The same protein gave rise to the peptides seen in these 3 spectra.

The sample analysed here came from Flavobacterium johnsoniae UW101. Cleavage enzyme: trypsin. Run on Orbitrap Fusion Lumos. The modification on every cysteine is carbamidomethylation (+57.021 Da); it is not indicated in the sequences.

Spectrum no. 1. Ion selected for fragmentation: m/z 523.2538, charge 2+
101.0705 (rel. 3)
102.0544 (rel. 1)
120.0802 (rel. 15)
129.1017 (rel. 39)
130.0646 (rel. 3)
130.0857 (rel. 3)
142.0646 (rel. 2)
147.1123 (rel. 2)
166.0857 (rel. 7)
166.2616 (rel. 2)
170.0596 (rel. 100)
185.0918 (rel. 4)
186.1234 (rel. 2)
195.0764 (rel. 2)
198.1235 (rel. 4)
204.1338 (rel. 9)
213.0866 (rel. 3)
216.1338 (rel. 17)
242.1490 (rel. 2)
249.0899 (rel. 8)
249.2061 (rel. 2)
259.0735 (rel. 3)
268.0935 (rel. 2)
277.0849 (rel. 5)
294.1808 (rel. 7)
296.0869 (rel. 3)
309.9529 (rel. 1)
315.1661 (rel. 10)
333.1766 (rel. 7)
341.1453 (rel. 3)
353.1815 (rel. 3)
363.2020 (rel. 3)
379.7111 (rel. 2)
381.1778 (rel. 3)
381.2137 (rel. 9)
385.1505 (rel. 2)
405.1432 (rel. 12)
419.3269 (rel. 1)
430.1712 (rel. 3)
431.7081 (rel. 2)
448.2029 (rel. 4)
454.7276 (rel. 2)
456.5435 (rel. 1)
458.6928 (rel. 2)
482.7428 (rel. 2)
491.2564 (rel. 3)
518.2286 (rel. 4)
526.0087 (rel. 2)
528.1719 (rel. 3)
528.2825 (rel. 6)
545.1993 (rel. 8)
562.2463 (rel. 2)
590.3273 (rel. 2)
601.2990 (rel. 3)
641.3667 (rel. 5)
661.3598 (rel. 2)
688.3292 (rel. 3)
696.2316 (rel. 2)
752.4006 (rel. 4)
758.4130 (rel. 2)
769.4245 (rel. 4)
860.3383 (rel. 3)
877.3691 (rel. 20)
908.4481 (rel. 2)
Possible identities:
#1 M(+15.99)EQLFSKF: 99%
Identified fragments: 120.0802 -> imm F, 405.1432 -> b3, 381.2137 -> y3, 249.0899 -> a2, 294.1808 -> y2, 166.0857 -> y1, 528.2825 -> y4, 277.0849 -> b2, 641.3667 -> y5, 518.2286 -> b4, 752.4006 -> y6-NH3, 769.4245 -> y6, 259.0735 -> b2-H2O, 101.0705 -> imm Q, 363.2020 -> y3-H2O, 341.1453 -> b3-CH4SO, 491.2564 -> precursor-CH4SO 2+, 688.3292 -> b6-CH4SO, 213.0866 -> b2-CH4SO, 601.2990 -> b5-CH4SO, 431.7081 -> b7-H2O 2+, 102.0544 -> imm E

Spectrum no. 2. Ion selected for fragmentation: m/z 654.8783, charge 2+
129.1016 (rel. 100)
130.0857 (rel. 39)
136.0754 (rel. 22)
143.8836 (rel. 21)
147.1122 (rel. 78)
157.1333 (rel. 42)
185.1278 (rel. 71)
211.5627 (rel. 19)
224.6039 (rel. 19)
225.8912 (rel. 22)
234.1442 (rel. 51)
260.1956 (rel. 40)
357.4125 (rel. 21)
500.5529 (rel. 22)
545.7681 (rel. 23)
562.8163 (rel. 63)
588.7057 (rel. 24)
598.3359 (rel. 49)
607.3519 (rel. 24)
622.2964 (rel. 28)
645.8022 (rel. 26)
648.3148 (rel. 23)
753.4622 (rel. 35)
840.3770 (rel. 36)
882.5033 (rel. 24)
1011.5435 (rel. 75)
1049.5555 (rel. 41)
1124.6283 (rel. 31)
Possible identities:
#1 IAIEEHKEVIK: 99%
Identified fragments: 129.1016 -> y1-H2O, 147.1122 -> y1, 1011.5435 -> y8, 185.1278 -> b2, 562.8163 -> y9 2+, 598.3359 -> y10 2+, 157.1333 -> a2, 1049.5555 -> b9, 260.1956 -> y2, 130.0857 -> y1-NH3, 753.4622 -> y6, 1124.6283 -> y9, 882.5033 -> y7

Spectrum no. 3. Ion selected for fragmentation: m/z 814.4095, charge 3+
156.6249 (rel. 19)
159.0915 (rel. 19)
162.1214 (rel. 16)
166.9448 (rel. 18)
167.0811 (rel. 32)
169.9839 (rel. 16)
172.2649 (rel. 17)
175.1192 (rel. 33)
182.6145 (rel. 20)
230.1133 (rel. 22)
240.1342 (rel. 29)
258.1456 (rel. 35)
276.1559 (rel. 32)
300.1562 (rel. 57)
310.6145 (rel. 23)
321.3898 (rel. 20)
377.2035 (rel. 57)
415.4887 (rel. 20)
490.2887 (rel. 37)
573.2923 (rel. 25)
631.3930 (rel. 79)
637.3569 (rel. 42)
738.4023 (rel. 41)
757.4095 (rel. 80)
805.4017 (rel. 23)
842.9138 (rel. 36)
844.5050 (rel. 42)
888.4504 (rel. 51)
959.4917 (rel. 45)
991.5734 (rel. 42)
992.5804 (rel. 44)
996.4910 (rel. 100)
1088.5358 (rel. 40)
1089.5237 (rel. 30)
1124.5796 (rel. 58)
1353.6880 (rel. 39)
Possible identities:
#1 KSELDAIMAETQKEETFLTEK: 99%
Identified fragments: 996.4910 -> y8, 757.4095 -> b7, 1124.5796 -> y9, 377.2035 -> y3, 300.1562 -> LDA internal, 888.4504 -> b8, 959.4917 -> b9, 637.3569 -> y5, 738.4023 -> y6, 1088.5358 -> b10, 1353.6880 -> y11, 490.2887 -> y4, 842.9138 -> y14 2+, 258.1456 -> y2-H2O, 276.1559 -> y2, 573.2923 -> b5, 230.1133 -> TQ internal

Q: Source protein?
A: C4-type zinc ribbon domain-containing protein (Fjoh_0234, A5FNF0).

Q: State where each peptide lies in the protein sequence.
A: IAIEEHKEVIK (73-83), KSELDAIMAETQKEETFLTEK (151-171), MEQLFSKF (252-259).

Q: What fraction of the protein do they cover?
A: 40 of the 259 residues, or 15%.